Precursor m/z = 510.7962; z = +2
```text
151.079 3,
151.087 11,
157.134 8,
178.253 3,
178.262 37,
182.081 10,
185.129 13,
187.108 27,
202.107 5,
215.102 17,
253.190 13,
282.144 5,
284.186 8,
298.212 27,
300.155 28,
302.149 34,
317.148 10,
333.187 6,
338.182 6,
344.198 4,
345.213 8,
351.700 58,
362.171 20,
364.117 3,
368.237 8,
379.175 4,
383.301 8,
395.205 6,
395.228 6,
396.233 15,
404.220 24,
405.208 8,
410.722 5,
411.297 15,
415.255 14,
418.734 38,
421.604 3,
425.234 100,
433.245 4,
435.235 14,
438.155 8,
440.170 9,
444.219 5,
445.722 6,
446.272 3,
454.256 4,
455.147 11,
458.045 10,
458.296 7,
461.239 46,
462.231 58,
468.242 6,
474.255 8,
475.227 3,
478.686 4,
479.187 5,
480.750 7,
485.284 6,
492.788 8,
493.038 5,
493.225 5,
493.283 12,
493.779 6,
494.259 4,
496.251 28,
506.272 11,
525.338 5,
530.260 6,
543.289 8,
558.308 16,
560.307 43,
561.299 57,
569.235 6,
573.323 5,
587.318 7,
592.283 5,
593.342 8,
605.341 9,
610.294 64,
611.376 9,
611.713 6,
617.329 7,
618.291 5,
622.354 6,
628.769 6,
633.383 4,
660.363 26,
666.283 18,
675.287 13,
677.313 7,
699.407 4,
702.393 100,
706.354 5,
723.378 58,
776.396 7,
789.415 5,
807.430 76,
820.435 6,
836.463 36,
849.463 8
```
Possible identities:
1) LAILNGTYR (prob. 0.99)
Backbone bonds with an ion: 6 of 8
From protein: KH domain-containing RNA-binding protein QKI (QKI, Q96PU8)
Residues: 197-205
Taxon: Homo sapiens
Observed mass: 1019.578 Da
Order not fixed by the main ion series: G6-T7, Y8-R9
Annotation:
a(2) 157.134
b(2) 185.129
b(3) 298.212
y(2) 338.182
a(4) 383.301
b(4) 411.297
y(7)^2 418.734
y(8)^2 454.256
y(4) 496.251
b(5) 525.338
y(5)-18 592.283
y(5) 610.294
y(6)-17 706.354
y(6) 723.378
y(7) 836.463

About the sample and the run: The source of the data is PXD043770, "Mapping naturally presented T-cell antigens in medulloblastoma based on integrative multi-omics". The sample is from Homo sapiens. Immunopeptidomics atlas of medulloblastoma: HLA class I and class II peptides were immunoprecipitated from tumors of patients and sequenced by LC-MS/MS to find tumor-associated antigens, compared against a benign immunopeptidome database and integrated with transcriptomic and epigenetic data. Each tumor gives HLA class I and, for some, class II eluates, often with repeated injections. Sample conditions: material: brain tumor tissue; clinical group: medulloblastoma; extract: HLA class I immunoprecipitation (W6/32). Which protease was used? None; the peptides were measured undigested. Mass spectrometer: Orbitrap Fusion Lumos. Fragmentation method: CID.